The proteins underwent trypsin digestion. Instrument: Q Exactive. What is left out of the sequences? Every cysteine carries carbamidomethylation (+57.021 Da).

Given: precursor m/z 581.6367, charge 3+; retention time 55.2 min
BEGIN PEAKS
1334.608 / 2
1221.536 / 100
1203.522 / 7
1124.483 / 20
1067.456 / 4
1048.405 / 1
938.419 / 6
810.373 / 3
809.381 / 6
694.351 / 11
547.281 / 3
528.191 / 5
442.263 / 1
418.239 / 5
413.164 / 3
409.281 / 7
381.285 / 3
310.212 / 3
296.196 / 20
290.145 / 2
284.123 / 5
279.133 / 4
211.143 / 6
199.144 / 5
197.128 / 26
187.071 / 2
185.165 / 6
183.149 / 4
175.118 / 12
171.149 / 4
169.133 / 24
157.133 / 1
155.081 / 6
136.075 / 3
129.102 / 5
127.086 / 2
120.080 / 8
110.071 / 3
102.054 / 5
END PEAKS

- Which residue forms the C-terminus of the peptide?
  The residue is arginine (R).

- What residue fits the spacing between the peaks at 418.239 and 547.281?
  Taking the difference yields 129.042, in agreement with glutamate (E), residue mass 129.043.

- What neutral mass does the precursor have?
  1741.888 Da, found by subtracting 1.00728 from the m/z and multiplying the difference by 3.

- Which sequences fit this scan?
  IPVVIPGEEDFEKDR, probability 99%

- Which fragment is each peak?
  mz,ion
1221.536,y10
197.128,internal PV
169.133,internal PV-28
1124.483,y9
296.196,internal PVV
175.118,y1
694.351,y5
120.080,immonium F
1203.522,y10-18
409.281,b4
155.081,internal PG
938.419,y7
809.381,y6
211.143,b2
199.144,internal VV
528.191,internal PGEED
284.123,internal PGE
102.054,immonium E
418.239,y3
183.149,a2
171.149,internal VV-28
1067.456,y8
547.281,y4
413.164,internal PGEE
381.285,a4
310.212,b3
1334.608,y11
187.071,internal GE
290.145,y2
127.086,internal PG-28

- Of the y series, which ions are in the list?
  y1, y2, y3, y4, y5, y6, y7, y8, y9, y10 and y11.

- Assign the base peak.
  Peak at m/z 1221.536, assigned y10: the last 10 residues (PGEEDFEKDR), charge 1+.

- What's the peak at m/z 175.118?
  It is y1 at m/z 175.118: the last residue (R), charge 1+.

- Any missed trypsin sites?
  After K13; 1 in total.